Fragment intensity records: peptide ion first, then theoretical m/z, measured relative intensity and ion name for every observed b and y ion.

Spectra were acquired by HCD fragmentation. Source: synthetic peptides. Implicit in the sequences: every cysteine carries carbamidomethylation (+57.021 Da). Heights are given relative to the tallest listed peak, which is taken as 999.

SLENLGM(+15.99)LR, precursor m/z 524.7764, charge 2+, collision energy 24
175.119: 100 <y1>
201.123: 589 <b2>
288.203: 100 <y2>
303.176: 50 <y5++>
330.166: 150 <b3>
424.718: 150 <y7++>
435.238: 70 <y3>
444.209: 100 <b4>
481.260: 50 <y8++>
492.260: 999 <y4>
557.293: 170 <b5>
605.344: 230 <y5>
719.387: 519 <y6>
848.429: 689 <y7>

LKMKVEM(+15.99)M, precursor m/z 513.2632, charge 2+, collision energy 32
150.058: 90 <y1>
242.186: 180 <b2>
297.094: 210 <y2>
373.227: 90 <b3>
426.136: 60 <y3>
438.738: 40 <b7++>
456.721: 280 <y7++>
501.322: 20 <b4>
525.205: 70 <y4>
600.390: 30 <b5>
653.300: 180 <y5>
729.433: 90 <b6>
784.340: 999 <y6>
876.468: 40 <b7>
912.435: 180 <y7>

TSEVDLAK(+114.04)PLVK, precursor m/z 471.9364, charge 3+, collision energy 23
147.113: 160 <y1>
189.087: 340 <b2>
228.663: 60 <y4++>
246.181: 80 <y2>
318.130: 60 <b3>
349.732: 190 <y5++>
385.250: 170 <y6++>
417.198: 40 <b4>
441.792: 290 <y7++>
456.318: 999 <y4>
479.746: 50 <b8++>
499.306: 100 <y8++>
532.225: 230 <b5>
548.840: 230 <y9++>
613.361: 509 <y10++>
634.348: 30 <b11++>
645.309: 140 <b6>
656.877: 440 <y11++>
698.456: 410 <y5>
716.346: 100 <b7>
769.493: 350 <y6>
882.577: 70 <y7>
958.484: 30 <b8>
997.604: 120 <y8>